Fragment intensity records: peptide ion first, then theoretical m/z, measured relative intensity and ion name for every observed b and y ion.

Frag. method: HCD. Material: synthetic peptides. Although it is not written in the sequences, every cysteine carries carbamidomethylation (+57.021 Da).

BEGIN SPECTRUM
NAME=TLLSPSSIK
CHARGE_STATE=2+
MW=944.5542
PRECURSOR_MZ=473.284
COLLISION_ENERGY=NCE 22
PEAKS
215.14;72 b2+
328.22;9 b3+
366.22;3 y7++
415.26;3 b4+
422.76;2 y8++
531.31;14 y5+
618.35;35 y6+
731.43;100 y7+
844.51;1 y8+
END SPECTRUM

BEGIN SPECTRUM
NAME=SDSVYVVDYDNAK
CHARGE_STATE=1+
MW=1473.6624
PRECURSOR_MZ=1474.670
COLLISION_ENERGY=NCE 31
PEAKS
147.11;14 y1+
218.15;14 y2+
290.10;24 b3+
332.19;41 y3+
389.17;45 b4+
447.22;40 y4+
552.23;65 b5+
610.28;100 y5+
651.30;31 b6+
725.31;64 y6+
824.38;47 y7+
923.45;20 y8+
END SPECTRUM

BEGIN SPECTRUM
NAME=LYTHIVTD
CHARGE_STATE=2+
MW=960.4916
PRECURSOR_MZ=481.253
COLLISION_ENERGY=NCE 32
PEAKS
134.04;51 y1+
235.09;100 y2+
258.13;2 b4++
277.15;9 b2+
314.68;4 b5++
515.26;100 b4+
584.30;8 y5+
628.35;60 b5+
685.35;18 y6+
727.41;26 b6+
848.41;10 y7+
END SPECTRUM

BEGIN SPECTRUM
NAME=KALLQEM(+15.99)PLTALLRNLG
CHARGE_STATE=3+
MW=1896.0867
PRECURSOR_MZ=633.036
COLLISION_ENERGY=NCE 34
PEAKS
189.12;5 y2+
200.14;7 b2+
277.69;3 b5++
313.22;13 b3+
342.21;10 b6++
343.22;3 y6++
415.73;54 b7++
426.31;22 b4+
459.27;16 y4+
464.25;7 b8++
520.79;2 b9++
534.33;6 y10++
554.37;11 b5+
571.32;13 b10++
572.35;41 y5+
606.84;3 b11++
607.85;1 y11++
683.41;26 b6+
685.44;34 y6+
756.47;50 y7+
797.97;2 b14++
830.44;59 b7+
854.99;8 b15++
857.52;100 y8+
970.60;4 y9+
1040.58;3 b9+
1067.66;13 y10+
1212.67;2 b11+
END SPECTRUM

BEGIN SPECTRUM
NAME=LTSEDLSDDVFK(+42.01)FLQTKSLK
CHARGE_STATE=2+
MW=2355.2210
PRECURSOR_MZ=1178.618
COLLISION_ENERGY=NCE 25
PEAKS
347.23;31 y3+
475.32;24 y4+
546.24;50 b5+
576.37;29 y5+
659.32;26 b6+
704.43;61 y6+
817.51;68 y7+
861.38;28 b8+
906.00;25 y15++
964.58;95 y8+
976.41;31 b9+
1071.55;58 y18++
1075.48;17 b10+
1134.69;68 y9+
1281.76;100 y10+
1380.82;27 y11+
1495.85;24 y12+
1610.88;18 y13+
1697.91;31 y14+
END SPECTRUM

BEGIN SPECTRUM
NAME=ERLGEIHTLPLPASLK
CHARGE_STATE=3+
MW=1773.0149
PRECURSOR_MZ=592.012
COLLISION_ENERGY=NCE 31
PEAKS
147.11;26 y1+
260.20;9 y2+
286.15;3 b2+
347.23;8 y3+
363.23;7 y7++
418.22;57 b7++
456.26;3 b4+
468.75;74 b8++
515.32;64 y5+
525.29;20 b9++
538.83;6 y10++
573.82;7 b10++
585.30;41 b5+
595.37;3 y11++
628.40;7 y6+
630.36;19 b11++
678.89;2 b12++
698.38;52 b6+
714.40;6 b13++
725.46;100 y7+
757.92;6 b14++
814.46;1 b15++
835.44;7 b7+
838.54;19 y8+
936.49;3 b8+
939.59;18 y9+
1049.57;8 b9+
1259.71;4 b11+
END SPECTRUM

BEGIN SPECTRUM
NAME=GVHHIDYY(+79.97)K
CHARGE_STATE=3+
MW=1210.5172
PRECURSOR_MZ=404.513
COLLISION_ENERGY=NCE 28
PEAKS
147.11;17 y1+
157.10;14 b2+
216.11;6 b4++
272.65;2 b5++
294.16;36 b3+
330.17;14 b6++
390.14;87 y2+
431.21;40 b4+
459.69;76 y6++
528.22;97 y7++
533.21;2 b8++
553.21;80 y3+
659.33;2 b6+
668.23;100 y4+
781.32;60 y5+
918.38;30 y6+
END SPECTRUM

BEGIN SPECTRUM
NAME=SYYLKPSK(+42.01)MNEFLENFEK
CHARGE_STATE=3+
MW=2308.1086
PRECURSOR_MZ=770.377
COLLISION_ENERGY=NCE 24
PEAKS
147.11;16 y1+
251.10;75 b2+
276.16;5 y2+
414.17;57 b3+
423.22;6 y3+
527.25;7 b4+
528.26;7 y8++
537.27;20 y4+
627.81;7 b10++
666.31;39 y5+
692.33;32 b11++
779.39;68 y6+
827.89;27 y13++
891.94;28 y14++
926.46;75 y7+
948.48;28 y15++
1009.54;18 b8+
1030.01;100 y16++
1055.50;28 y8+
1140.58;7 b9+
1169.55;25 y9+
1300.59;7 y10+
END SPECTRUM

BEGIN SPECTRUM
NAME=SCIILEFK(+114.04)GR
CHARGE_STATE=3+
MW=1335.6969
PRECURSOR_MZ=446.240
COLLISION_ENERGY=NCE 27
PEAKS
175.12;7 y1+
232.14;46 y2+
237.64;4 y3++
248.07;77 b2+
311.18;24 y4++
361.15;61 b3+
375.70;4 y5++
432.24;21 y6++
474.24;22 b4+
474.28;34 y3+
488.78;9 y7++
545.32;8 y8++
587.32;15 b5+
621.35;100 y4+
716.36;9 b6+
750.39;81 y5+
863.47;75 y6+
976.56;14 y7+
END SPECTRUM

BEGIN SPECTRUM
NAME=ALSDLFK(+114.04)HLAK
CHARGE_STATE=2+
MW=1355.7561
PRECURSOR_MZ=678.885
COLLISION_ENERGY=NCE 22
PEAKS
147.11;22 y1+
185.13;20 b2+
218.15;24 y2+
272.16;5 b3+
331.23;10 y3+
387.19;22 b4+
468.29;30 y4+
485.80;9 y7++
500.27;15 b5+
513.77;2 b8++
543.31;18 y8++
570.31;3 b9++
586.82;100 y9++
605.83;24 b10++
643.37;18 y10++
647.34;11 b6+
710.43;29 y5+
857.50;37 y6+
889.48;19 b7+
970.58;17 y7+
1026.54;12 b8+
1085.61;9 y8+
1139.62;21 b9+
1172.64;29 y9+
1210.66;30 b10+
END SPECTRUM

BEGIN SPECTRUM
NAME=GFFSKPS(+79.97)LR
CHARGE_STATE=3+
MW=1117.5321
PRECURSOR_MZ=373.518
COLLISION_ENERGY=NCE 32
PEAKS
175.12;100 y1+
205.10;35 b2+
276.63;20 y4++
288.20;75 y2+
340.68;21 y5++
384.19;15 y6++
552.25;32 y4+
680.35;8 y5+
767.38;21 y6+
END SPECTRUM

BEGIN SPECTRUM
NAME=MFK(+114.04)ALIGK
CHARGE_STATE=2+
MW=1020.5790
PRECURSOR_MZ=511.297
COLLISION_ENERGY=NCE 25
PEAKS
147.11;42 y1+
204.13;93 y2+
279.12;33 b2+
317.22;31 y3+
430.30;28 y4+
438.24;12 b7++
445.78;45 y7++
501.34;46 y5+
521.25;37 b3+
592.29;14 b4+
705.38;17 b5+
743.48;100 y6+
818.46;44 b6+
875.48;22 b7+
890.55;51 y7+
END SPECTRUM

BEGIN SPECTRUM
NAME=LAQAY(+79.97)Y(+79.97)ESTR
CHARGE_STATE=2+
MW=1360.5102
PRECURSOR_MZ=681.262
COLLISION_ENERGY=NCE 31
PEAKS
175.12;13 y1+
185.13;16 b2+
276.17;8 y2+
313.19;21 b3+
363.20;20 y3+
384.22;2 b4+
489.65;25 y6++
492.24;14 y4+
525.17;13 y7++
589.20;15 y8++
624.72;12 y9++
735.27;27 y5+
870.28;3 b6+
978.30;49 y6+
1049.34;100 y7+
END SPECTRUM

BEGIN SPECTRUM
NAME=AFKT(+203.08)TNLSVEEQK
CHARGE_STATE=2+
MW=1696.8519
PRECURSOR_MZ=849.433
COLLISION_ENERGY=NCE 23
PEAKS
147.11;17 y1+
275.17;59 y2+
347.21;56 b3+
404.21;64 y3+
533.26;78 y4+
632.33;42 y5+
719.36;98 y6+
740.38;63 y11++
832.44;15 y7+
946.48;64 y8+
1047.53;100 y9+
1351.66;53 y10+
END SPECTRUM